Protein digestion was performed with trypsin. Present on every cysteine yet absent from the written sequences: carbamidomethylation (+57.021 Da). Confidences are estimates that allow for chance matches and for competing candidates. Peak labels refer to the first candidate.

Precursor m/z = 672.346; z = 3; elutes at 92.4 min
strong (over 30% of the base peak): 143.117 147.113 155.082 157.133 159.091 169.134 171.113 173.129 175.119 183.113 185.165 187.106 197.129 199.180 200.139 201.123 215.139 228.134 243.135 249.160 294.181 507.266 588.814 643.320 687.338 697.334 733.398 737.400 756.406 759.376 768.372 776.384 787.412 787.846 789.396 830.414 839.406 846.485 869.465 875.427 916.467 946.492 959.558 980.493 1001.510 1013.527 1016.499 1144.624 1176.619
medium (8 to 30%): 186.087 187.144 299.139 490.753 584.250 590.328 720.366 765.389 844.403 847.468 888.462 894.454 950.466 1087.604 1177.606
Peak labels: 147.113 y1 | 294.181 y2 | 643.320 y4 | 756.406 y5 | 980.493 y7 | 490.753 y7^2 | 1176.619 y9 | 588.814 y9^2 | 584.250 b5 | 697.334 b6 | 768.372 b7 | 839.406 b8 | 159.091 immonium W
Leading candidate: M[Oxidation]GHIELAAPVSHIWYFK
Probability correct: 98%
Alternatives: none close
Mods: oxidation on M1 | Chemical formula: C96H139N23O23S | Calculated monoisotopic mass: 2014.0135 Da | Bonds covered: 9 of 16 | Residues whose order the peaks leave open: M1-E5, P9-V10, S11-H12, W14-Y15